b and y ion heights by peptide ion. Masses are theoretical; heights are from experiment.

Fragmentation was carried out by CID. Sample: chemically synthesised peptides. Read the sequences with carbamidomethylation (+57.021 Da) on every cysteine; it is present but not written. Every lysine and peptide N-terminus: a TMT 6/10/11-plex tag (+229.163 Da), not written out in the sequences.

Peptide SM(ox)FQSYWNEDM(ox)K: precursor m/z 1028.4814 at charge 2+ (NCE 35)
[
523.311/67 = y_2
881.424/33 = y_5
989.460/67 = b_6
1533.652/100 = b_10
]

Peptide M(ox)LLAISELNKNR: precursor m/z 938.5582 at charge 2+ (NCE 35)
[
289.162/2 = y_2
377.206/12 = b_1
490.290/15 = b_2
501.798/2 = y_6^2+
545.314/5 = y_7^2+
601.856/2 = y_8^2+
603.374/24 = b_3
637.375/5 = y_9^2+
646.420/10 = y_3
674.411/29 = b_4
693.917/5 = y_10^2+
750.459/29 = y_11^2+
760.463/22 = y_4
787.495/37 = b_5
794.481/5 = b_10^2+
851.502/15 = b_11^2+
873.547/71 = y_5
874.527/73 = b_6
1002.589/22 = y_6
1003.570/17 = b_7
1089.621/100 = y_7
1116.654/7 = b_8
1202.705/51 = y_8
1230.697/5 = b_9
1273.743/63 = y_9
1386.827/34 = y_10
1499.911/22 = y_11
1587.954/2 = b_10
1701.997/10 = b_11
]

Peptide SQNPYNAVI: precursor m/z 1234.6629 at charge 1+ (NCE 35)
[
445.261/4 = b_2
559.304/21 = b_3
656.357/3 = b_4
676.366/2 = y_6
819.420/13 = b_5
933.463/32 = b_6
1004.500/76 = b_7
1103.568/100 = b_8
]

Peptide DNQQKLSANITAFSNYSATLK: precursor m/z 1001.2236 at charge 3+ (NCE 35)
[
345.197/10 = b_1
376.276/34 = y_1
456.274/3 = y_6^2+
459.240/7 = b_2
489.360/17 = y_2
536.811/7 = b_5^2+
587.299/3 = b_3
590.407/31 = y_3
593.353/24 = b_6^2+
636.869/21 = b_7^2+
661.445/31 = y_4
672.388/21 = b_8^2+
715.357/14 = b_4
729.409/86 = b_9^2+
748.477/55 = y_5
772.930/17 = y_12^2+
785.951/97 = b_10^2+
836.475/90 = b_11^2+
871.994/66 = b_12^2+
908.986/3 = y_15^2+
911.540/38 = y_6
945.528/100 = b_13^2+
965.528/97 = y_16^2+
989.044/17 = b_14^2+
1025.583/28 = y_7
1046.065/66 = b_15^2+
1072.615/7 = b_5
1112.615/55 = y_8
1127.597/45 = b_16^2+
1144.157/10 = y_17^2+
1171.113/38 = b_17^2+
1185.699/14 = b_6
1206.632/31 = b_18^2+
1208.186/21 = y_18^2+
1257.156/28 = b_19^2+
1259.683/38 = y_9
1272.215/3 = y_19^2+
1272.731/7 = b_7
1313.698/34 = b_20^2+
1329.237/17 = y_20^2+
1330.720/28 = y_10
1343.768/7 = b_8
1431.768/41 = y_11
1457.811/7 = b_9
1544.852/7 = y_12
1570.895/10 = b_10
1658.895/10 = y_13
1671.943/3 = b_11
1816.964/3 = y_15
]